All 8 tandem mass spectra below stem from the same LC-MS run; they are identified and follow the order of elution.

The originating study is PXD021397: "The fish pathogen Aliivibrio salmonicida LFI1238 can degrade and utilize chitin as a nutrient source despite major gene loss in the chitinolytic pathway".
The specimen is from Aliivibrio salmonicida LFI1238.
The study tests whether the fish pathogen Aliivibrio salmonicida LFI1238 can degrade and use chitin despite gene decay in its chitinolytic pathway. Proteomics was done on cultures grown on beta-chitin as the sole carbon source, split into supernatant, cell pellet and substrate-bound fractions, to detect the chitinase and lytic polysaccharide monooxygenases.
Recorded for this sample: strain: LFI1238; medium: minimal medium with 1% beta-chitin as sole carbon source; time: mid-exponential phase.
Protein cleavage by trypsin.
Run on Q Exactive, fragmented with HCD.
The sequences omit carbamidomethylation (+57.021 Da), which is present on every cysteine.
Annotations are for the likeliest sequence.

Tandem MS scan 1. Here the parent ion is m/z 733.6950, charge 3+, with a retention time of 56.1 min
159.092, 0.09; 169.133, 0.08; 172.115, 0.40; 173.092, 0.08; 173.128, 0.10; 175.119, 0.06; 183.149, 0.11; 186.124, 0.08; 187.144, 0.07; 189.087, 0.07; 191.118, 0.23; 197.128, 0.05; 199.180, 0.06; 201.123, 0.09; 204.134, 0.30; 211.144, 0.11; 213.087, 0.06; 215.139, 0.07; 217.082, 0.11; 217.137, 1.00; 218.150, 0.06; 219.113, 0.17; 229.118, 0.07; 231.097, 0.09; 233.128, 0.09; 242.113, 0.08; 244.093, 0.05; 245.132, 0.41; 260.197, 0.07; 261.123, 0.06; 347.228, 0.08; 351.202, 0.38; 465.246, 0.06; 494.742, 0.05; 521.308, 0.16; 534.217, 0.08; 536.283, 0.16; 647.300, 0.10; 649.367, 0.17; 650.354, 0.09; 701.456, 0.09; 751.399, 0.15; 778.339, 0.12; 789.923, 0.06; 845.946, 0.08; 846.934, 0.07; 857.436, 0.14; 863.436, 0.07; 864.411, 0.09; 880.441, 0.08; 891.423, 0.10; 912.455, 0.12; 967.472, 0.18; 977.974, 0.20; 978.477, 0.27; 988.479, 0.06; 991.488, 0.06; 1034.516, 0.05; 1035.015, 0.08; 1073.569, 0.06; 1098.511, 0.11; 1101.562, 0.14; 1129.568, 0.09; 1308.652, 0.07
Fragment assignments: {"183.149": "int. IP-CO", "186.124": "y2-H2O", "189.087": "int. SE-CO", "204.134": "y2", "211.144": "int. IP", "213.087": "int. ET-H2O", "217.082": "int. SE", "217.137": "a2", "231.097": "int. ET", "245.132": "b2", "351.202": "y3", "494.742": "b8++", "521.308": "y5", "534.217": "int. MMDR", "650.354": "y6", "751.399": "y7", "778.339": "b6", "846.934": "y15++", "863.436": "a7", "880.441": "y8", "891.423": "b7", "912.455": "y16++", "967.472": "y9", "977.974": "y17++", "978.477": "y17++ iso1", "988.479": "b8", "1034.516": "y18++", "1035.015": "y18++ iso1", "1073.569": "a9", "1098.511": "y10", "1101.562": "b9", "1308.652": "y12"}
Top hit: MLMMDRIPLMSETEGLFGK
Conf.: 99%
Modified residues: none | Share of listed intensity explained: 61% | Backbone bonds with an ion: 15 of 18 | Taxon: Aliivibrio salmonicida | Neutral mass: 2198.063 Da

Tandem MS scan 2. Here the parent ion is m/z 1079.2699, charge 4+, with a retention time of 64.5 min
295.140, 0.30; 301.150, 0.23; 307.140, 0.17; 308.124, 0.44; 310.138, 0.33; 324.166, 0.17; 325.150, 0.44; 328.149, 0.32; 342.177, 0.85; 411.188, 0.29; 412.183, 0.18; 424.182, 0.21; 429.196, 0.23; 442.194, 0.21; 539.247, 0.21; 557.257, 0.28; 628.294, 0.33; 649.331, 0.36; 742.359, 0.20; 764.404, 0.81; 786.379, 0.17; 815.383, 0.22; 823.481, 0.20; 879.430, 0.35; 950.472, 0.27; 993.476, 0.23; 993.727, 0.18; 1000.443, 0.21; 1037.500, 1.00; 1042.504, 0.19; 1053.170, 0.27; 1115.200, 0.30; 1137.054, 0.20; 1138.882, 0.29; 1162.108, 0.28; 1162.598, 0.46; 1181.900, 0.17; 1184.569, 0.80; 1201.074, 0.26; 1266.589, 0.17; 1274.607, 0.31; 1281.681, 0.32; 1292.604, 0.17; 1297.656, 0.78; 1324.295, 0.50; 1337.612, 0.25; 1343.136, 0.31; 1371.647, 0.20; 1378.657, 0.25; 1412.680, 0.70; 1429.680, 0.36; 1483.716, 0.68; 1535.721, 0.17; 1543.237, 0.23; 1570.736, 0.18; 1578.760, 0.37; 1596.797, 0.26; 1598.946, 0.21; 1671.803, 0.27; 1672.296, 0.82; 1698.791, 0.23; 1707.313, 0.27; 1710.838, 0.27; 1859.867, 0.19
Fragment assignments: {"301.150": "int. TQA", "310.138": "int. PTE-H2O", "324.166": "b3-H2O", "325.150": "b3-NH3", "328.149": "int. PTE", "342.177": "b3", "429.196": "int. PTET", "442.194": "int. NPTE", "557.257": "int. PTETQ", "628.294": "int. PTETQA", "649.331": "y11++", "742.359": "y13++", "764.404": "y6", "879.430": "y7", "950.472": "y8", "1037.500": "y9", "1184.569": "y10", "1201.074": "y21++", "1274.607": "y22++", "1297.656": "y11", "1343.136": "y23++", "1378.657": "y24++", "1412.680": "y12", "1483.716": "y13", "1543.237": "y27++", "1578.760": "y28++", "1596.797": "y14", "1671.803": "y29++", "1672.296": "b30-H2O++", "1698.791": "y30-NH3++", "1707.313": "y30++", "1710.838": "y15"}
Top hit: NINPTETQAWADLTAHFETAQNFNLADLFSADAQRFDK picked at isotope +3
Conf.: 98%
Modified residues: none | Share of listed intensity explained: 63% | Backbone bonds with an ion: 19 of 37 | Taxon: Aliivibrio salmonicida | Neutral mass: 4313.050 Da (M+3 peak)

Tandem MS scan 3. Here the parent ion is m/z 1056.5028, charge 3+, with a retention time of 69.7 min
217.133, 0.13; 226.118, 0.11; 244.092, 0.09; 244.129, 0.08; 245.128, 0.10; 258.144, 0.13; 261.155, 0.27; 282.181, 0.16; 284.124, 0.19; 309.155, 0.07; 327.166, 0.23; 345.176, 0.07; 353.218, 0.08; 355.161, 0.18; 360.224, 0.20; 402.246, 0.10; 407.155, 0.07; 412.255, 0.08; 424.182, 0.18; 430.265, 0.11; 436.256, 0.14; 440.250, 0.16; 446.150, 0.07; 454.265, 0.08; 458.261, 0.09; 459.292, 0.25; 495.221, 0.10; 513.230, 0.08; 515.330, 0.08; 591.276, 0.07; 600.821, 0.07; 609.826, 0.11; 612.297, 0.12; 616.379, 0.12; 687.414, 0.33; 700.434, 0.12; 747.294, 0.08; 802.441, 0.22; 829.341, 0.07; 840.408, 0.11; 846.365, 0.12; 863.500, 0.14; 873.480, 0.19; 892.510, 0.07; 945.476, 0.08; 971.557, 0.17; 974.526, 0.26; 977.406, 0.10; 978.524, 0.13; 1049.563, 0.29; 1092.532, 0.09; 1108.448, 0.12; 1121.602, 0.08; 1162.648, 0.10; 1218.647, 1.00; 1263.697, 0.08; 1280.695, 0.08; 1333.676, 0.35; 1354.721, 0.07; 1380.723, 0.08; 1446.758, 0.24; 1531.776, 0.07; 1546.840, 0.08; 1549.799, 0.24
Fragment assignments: {"258.144": "int. SAV", "284.124": "int. PDA", "355.161": "int. PDAA", "402.246": "y3", "446.150": "int. NESD", "513.230": "int. PDAASA", "515.330": "y4", "600.821": "y11-H2O++", "609.826": "y11++", "616.379": "y5", "687.414": "y6", "747.294": "b7", "802.441": "y7", "829.341": "b8-NH3", "846.365": "b8", "873.480": "y8", "974.526": "y9", "977.406": "b9", "1108.448": "b10", "1121.602": "y10", "1218.647": "y11", "1333.676": "y12", "1446.758": "y13"}
Top hit: GINESDMVMMPDAASAVLDPFTADATLNIR picked at isotope +2
Conf.: 99%
Modified residues: none | Share of listed intensity explained: 46% | Backbone bonds with an ion: 15 of 29 | Taxon: Aliivibrio salmonicida | Neutral mass: 3166.487 Da (M+2 peak)

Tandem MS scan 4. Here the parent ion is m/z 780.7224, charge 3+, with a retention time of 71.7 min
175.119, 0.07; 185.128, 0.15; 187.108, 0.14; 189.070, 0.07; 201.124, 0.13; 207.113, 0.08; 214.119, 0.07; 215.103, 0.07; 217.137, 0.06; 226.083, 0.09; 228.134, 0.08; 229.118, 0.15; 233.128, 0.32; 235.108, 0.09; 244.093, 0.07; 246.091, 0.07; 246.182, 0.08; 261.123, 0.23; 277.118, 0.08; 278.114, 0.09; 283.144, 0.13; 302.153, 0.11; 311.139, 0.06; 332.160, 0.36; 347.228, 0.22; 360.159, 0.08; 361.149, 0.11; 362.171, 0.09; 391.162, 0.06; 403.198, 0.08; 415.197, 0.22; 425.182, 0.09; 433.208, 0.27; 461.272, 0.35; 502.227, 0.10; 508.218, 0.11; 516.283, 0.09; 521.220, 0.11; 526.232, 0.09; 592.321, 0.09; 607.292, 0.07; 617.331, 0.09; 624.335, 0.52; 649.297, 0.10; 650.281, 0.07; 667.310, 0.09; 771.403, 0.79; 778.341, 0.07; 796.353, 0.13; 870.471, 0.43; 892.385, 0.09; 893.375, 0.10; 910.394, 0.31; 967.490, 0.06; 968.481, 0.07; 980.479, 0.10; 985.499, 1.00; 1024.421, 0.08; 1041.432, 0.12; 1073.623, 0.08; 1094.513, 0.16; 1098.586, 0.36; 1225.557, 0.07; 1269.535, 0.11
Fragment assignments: {"185.128": "b2", "187.108": "int. DV-CO", "201.124": "int. TV", "207.113": "int. YA-CO", "215.103": "int. DV", "226.083": "int. EN-H2O", "229.118": "int. LD", "233.128": "int. PY-CO", "235.108": "int. YA", "244.093": "int. EN", "246.182": "y2", "261.123": "int. PY", "277.118": "int. FE", "278.114": "int. YN", "283.144": "int. FY-CO", "311.139": "int. FY", "332.160": "int. APY", "347.228": "y3", "362.171": "int. DVF", "391.162": "int. FEN", "403.198": "int. APYA", "425.182": "int. FYN", "433.208": "int. PYAT", "461.272": "y4", "516.283": "b5", "526.232": "int. FYNT", "617.331": "b6", "624.335": "y5", "667.310": "int. PYATSF", "771.403": "y6", "870.471": "y7", "967.490": "y8-H2O", "968.481": "y8-NH3", "980.479": "b9", "985.499": "y8", "1094.513": "b10", "1098.586": "y9"}
Top hit: IAPYATSFENM[+15.9949]LDVFYNTVK picked at isotope +1
Conf.: 90%
Modified residues: oxidation on M11 | Share of listed intensity explained: 73% | Backbone bonds with an ion: 13 of 19 | Taxon: Aliivibrio salmonicida | Neutral mass: 2339.145 Da (M+1 peak)

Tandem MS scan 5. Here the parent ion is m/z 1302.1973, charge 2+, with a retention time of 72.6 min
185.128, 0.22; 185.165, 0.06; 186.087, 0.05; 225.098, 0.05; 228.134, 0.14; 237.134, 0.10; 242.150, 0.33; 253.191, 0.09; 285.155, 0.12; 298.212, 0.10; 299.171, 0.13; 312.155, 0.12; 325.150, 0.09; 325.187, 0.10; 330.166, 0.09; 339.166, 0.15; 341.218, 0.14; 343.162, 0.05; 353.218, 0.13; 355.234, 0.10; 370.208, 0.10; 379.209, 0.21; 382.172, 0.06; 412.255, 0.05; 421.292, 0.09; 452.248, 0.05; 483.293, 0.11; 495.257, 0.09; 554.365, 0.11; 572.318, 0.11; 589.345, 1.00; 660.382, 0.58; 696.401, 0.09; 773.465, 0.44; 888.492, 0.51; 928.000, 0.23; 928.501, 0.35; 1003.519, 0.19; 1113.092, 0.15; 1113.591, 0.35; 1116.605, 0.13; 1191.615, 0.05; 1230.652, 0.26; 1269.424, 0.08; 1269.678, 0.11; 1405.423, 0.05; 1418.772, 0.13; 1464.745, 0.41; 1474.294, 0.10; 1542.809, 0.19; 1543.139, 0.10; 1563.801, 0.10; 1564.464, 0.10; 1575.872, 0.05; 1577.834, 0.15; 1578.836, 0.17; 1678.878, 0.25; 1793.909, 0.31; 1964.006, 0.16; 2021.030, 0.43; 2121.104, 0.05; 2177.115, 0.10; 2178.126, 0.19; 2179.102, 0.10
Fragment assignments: {"185.128": "b2", "186.087": "int. QG", "228.134": "int. NL", "242.150": "int. LQ", "285.155": "int. QGV", "298.212": "b3", "299.171": "int. LQG", "312.155": "int. LDT-H2O", "330.166": "int. LDT", "343.162": "int. NLD", "355.234": "int. LLQ", "379.209": "y3", "412.255": "int. LLQG", "483.293": "b5", "572.318": "y5-NH3", "589.345": "y5", "660.382": "y6", "696.401": "b8", "773.465": "y7", "888.492": "y8", "1003.519": "y9", "1116.605": "y10", "1230.652": "y11", "1464.745": "y13", "1577.834": "y14", "1578.836": "y14 iso1", "1678.878": "y15", "1793.909": "y16", "1964.006": "y18", "2021.030": "y19", "2177.115": "y21", "2178.126": "y21 iso1"}
Top hit: ALLQGVGGLDTLYANLDDIAPLGFR picked at isotope +1
Conf.: 99%
Modified residues: none | Share of listed intensity explained: 66% | Backbone bonds with an ion: 19 of 24 | Taxon: Aliivibrio salmonicida | Neutral mass: 2602.380 Da (M+1 peak)

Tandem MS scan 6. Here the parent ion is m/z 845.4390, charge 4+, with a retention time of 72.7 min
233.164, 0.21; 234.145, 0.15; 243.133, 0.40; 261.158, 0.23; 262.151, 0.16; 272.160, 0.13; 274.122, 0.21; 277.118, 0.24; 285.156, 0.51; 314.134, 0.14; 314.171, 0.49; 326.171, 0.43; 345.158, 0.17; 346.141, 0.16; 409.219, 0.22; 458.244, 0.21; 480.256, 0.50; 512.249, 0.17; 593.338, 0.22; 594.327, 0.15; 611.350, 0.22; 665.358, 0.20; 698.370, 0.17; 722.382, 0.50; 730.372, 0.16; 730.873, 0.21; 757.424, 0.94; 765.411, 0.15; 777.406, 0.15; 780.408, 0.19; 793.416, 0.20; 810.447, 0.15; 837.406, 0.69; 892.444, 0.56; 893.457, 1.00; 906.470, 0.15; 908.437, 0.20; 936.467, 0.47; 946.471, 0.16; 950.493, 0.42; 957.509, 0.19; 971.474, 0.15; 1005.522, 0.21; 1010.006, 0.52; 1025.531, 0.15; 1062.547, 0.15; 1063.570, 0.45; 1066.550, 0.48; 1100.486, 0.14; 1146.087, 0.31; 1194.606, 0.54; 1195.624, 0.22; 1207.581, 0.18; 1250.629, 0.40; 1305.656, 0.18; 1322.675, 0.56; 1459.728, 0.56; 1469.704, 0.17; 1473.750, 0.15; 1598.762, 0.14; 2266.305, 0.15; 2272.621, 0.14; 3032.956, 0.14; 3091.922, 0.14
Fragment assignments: {"233.164": "int. LF-CO", "243.133": "int. EI", "261.158": "int. LF", "262.151": "y2", "272.160": "int. SAL", "277.118": "int. FE", "285.156": "b3", "314.134": "int. SPE", "314.171": "int. EIA", "326.171": "int. PEV", "409.219": "y3", "480.256": "y4", "593.338": "y5", "594.327": "b6-NH3", "611.350": "b6", "665.358": "b7-NH3", "722.382": "y6", "730.372": "y12++", "730.873": "y12++ iso1", "793.416": "b8-NH3", "810.447": "b8", "837.406": "y7", "936.467": "y16++", "950.493": "y8", "957.509": "b9", "1010.006": "y17++", "1063.570": "y9", "1066.550": "y18++", "1305.656": "y11-NH3", "1322.675": "y11", "1459.728": "y12"}
Top hit: NIGLNVAQFESALFSPEVHQMLLDEIAFSR picked at isotope +3
Conf.: 90%
Modified residues: none | Share of listed intensity explained: 55% | Backbone bonds with an ion: 17 of 29 | Taxon: Aliivibrio salmonicida | Neutral mass: 3377.727 Da (M+3 peak)

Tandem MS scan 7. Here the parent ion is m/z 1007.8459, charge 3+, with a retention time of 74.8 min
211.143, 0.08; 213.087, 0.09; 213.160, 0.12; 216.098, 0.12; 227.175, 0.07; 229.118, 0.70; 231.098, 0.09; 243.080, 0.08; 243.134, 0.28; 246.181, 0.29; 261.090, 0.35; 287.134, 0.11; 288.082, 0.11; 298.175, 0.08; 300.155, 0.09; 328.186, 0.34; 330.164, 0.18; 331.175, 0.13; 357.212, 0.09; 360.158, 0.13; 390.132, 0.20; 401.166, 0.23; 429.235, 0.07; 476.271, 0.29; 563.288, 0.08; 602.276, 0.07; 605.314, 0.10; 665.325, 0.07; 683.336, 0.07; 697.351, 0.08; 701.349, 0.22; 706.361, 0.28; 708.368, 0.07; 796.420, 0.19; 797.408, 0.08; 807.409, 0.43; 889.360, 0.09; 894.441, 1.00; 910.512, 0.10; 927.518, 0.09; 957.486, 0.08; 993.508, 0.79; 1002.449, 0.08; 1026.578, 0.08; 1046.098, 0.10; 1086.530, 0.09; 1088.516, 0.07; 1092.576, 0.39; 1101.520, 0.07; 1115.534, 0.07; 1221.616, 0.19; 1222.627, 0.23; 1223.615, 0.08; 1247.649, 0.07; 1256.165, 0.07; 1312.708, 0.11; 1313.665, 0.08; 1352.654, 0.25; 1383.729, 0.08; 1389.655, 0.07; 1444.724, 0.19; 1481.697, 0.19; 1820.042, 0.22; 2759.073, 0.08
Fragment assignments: {"213.087": "int. TE-H2O", "213.160": "int. LV", "216.098": "int. NT", "227.175": "int. IL", "229.118": "b2", "231.098": "int. TE", "243.080": "int. EM-H2O", "243.134": "int. IE", "246.181": "y2", "261.090": "int. EM", "288.082": "int. DDG", "328.186": "b3", "330.164": "int. TEV", "357.212": "y3-H2O", "360.158": "int. MEV", "390.132": "int. EME", "401.166": "int. DDGL", "429.235": "b4", "476.271": "y4", "605.314": "y5", "683.336": "b7-H2O", "701.349": "b7", "706.361": "y6", "796.420": "b8-H2O", "797.408": "b8-NH3", "807.409": "y7", "894.441": "y8", "927.518": "b9", "993.508": "y9", "1026.578": "b10", "1092.576": "y10", "1221.616": "y11", "1222.627": "y11 iso1", "1313.665": "b13", "1352.654": "y12", "1444.724": "y27-NH3++", "1481.697": "y13"}
Top hit: DLVTGNTILVDDGLIEMEVVSTTETEVK picked at isotope +1
Conf.: 99%
Modified residues: none | Share of listed intensity explained: 78% | Backbone bonds with an ion: 18 of 27 | Taxon: Aliivibrio salmonicida | Neutral mass: 3020.516 Da (M+1 peak)

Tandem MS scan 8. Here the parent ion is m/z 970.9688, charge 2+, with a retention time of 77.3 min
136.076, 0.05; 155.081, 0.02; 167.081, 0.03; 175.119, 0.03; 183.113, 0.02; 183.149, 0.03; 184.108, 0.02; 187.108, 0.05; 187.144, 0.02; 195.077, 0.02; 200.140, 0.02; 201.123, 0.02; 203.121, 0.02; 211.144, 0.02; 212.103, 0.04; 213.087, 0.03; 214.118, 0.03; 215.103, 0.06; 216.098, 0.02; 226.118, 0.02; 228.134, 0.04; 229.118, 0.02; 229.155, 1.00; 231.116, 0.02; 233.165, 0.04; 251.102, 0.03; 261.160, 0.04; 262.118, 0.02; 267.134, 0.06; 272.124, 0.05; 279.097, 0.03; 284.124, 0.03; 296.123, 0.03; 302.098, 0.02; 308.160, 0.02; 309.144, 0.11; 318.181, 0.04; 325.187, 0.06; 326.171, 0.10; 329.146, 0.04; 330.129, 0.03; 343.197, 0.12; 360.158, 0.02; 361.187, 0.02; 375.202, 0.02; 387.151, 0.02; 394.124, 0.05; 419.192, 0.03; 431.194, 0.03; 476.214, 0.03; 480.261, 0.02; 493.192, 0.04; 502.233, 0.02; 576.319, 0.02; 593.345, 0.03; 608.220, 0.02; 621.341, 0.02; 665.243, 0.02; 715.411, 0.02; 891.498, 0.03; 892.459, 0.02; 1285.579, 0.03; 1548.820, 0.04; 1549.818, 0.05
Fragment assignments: {"136.076": "imm. Y", "184.108": "int. NP-CO", "187.108": "int. VD-CO", "211.144": "y2-H2O", "212.103": "int. NP", "214.118": "int. VN", "215.103": "int. VD", "229.155": "y2", "233.165": "a2", "251.102": "int. DY-CO", "261.160": "b2", "262.118": "int. GFG", "272.124": "int. GVD", "279.097": "int. DY", "318.181": "b3", "325.187": "y3-H2O", "326.171": "y3-NH3", "329.146": "int. DVN", "330.129": "int. DVD", "343.197": "y3", "361.187": "int. GFGV", "387.151": "int. DGVD", "394.124": "int. DYD", "419.192": "int. FGVD", "493.192": "int. VDYD", "593.345": "a6", "621.341": "b6", "892.459": "b9", "1285.579": "b12"}
Top hit: LFGFGVDGVDYDVDVNPL
Conf.: 90%
Modified residues: none | Share of listed intensity explained: 68% | Backbone bonds with an ion: 7 of 17 | Taxon: Aliivibrio salmonicida | Neutral mass: 1939.923 Da